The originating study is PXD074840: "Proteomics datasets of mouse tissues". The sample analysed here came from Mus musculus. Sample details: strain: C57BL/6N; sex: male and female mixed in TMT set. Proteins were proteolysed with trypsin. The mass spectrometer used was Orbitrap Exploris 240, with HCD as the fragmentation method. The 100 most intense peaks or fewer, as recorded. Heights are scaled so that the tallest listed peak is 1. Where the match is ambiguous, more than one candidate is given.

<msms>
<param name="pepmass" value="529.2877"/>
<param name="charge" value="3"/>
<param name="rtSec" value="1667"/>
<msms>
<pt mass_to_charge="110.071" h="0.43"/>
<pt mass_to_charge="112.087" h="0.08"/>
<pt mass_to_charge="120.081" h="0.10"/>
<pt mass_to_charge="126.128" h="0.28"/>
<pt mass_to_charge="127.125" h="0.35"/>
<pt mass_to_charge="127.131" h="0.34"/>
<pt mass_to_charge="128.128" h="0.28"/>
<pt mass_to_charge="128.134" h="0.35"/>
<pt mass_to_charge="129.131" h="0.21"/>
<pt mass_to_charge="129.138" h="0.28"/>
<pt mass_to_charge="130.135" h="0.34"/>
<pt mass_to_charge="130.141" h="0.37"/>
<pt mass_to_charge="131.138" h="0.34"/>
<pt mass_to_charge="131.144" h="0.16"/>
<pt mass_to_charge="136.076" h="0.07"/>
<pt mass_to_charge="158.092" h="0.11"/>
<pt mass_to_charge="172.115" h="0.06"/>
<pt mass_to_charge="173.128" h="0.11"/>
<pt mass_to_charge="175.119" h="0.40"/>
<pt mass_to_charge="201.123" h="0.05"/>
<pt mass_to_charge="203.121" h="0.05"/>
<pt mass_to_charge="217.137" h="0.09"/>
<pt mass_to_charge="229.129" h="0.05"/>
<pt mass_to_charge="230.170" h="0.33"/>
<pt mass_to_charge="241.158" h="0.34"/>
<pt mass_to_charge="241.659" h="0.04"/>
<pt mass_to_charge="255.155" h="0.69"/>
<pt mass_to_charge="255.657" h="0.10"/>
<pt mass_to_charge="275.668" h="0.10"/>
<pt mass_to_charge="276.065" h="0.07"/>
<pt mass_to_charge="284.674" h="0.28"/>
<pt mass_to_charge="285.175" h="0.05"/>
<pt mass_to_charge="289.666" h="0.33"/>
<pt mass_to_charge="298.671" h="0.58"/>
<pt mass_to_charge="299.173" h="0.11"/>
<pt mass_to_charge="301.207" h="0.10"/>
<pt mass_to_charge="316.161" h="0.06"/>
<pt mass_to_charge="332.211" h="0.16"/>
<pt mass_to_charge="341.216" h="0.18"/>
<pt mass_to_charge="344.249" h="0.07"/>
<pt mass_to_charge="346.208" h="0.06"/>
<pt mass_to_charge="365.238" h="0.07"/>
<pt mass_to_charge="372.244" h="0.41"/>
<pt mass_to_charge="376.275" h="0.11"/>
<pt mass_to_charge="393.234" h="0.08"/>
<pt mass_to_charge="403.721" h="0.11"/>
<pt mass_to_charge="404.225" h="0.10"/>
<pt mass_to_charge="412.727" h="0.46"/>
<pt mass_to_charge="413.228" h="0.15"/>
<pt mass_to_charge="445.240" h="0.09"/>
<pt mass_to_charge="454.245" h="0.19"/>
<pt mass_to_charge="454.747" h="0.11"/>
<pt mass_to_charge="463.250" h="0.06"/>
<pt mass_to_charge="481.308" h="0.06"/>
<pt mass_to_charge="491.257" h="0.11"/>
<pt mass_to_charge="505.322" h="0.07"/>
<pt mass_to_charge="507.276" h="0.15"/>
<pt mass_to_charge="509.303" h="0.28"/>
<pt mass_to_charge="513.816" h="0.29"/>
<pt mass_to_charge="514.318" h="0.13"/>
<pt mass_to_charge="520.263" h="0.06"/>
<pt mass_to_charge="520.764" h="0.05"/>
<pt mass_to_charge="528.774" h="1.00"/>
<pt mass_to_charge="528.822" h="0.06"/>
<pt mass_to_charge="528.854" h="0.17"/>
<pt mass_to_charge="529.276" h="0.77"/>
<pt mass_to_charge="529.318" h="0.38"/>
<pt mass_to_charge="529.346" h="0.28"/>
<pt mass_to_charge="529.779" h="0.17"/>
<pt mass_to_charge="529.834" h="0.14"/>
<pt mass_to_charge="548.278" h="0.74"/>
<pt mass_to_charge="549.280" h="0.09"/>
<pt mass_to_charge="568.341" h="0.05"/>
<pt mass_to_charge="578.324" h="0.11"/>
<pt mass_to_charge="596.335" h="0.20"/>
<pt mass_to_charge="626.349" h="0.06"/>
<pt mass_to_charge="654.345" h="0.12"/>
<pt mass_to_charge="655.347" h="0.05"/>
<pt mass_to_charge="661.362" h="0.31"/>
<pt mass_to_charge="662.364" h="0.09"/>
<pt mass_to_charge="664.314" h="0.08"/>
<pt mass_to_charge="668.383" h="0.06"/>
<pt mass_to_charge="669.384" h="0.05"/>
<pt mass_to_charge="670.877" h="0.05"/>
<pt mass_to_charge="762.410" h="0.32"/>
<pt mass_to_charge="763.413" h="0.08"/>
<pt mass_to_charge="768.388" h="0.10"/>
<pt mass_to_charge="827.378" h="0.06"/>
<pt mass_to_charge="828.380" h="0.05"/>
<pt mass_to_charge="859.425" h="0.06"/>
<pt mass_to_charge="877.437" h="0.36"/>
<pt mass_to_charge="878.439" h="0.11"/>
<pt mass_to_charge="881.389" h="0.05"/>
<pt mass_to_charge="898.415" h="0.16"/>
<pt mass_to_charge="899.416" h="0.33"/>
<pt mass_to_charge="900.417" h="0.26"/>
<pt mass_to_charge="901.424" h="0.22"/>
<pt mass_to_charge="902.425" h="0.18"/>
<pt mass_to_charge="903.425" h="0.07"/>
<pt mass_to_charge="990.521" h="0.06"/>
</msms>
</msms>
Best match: (tmt)-AAHSIDTLGSASAR
Est. probability: 0.99
Mods: a TMT 6/10/11-plex tag on the N-terminus | Chemical formula: C63[13C]4H113N20[15N]O23 | Calculated mass: 1584.8423 Da | Error: -0.6 ppm | Share of listed intensity explained: 60% | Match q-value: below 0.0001 | Source protein: Acyl-CoA dehydrogenase family member 11 (Acad11, Q80XL6) | Organism: Mus musculus
Peaks accounted for: y1 = 175.12 | y5 = 491.26 | y6 = 548.28 | y7 = 661.36 | y8 = 762.41 | y9 = 877.44 | y10 = 990.52 | b1 = 301.21 | b2 = 372.24 | b3 = 509.30 | b3^2 = 255.16 | b4 = 596.34 | b4^2 = 298.67 | b6^2 = 412.73 | b7^2 = 463.25 | y1-NH3 = 158.09 | y2-NH3 = 229.13 | y3-NH3 = 316.16 | y9-H2O = 859.43 | b4-H2O = 578.32 | b4-H2O^2 = 289.67 | b5-H2O^2 = 346.21 | b6-H2O^2 = 403.72 | b7-H2O^2 = 454.25 | a2 = 344.25 | a3 = 481.31 | a4 = 568.34 | internal SI-CO = 173.13 | internal SI = 201.12 | imm(H) = 110.07 | imm(R-NH3) = 112.09 | cleaved tag = 230.17 | reporter = 126.13 | reporter = 127.13 | reporter = 127.13 | reporter = 128.13 | reporter = 128.13 | reporter = 129.13 | reporter = 129.14 | reporter = 130.14 | reporter = 130.14 | reporter = 131.14 | reporter = 131.14 | b3^2 iso1 = 255.66 | b4^2 iso1 = 299.17 | b6-H2O^2 iso1 = 404.23 | b6^2 iso1 = 413.23 | b7-H2O^2 iso1 = 454.75 | y6 iso1 = 549.28 | y7 iso1 = 662.36 | y8 iso1 = 763.41 | y9 iso1 = 878.44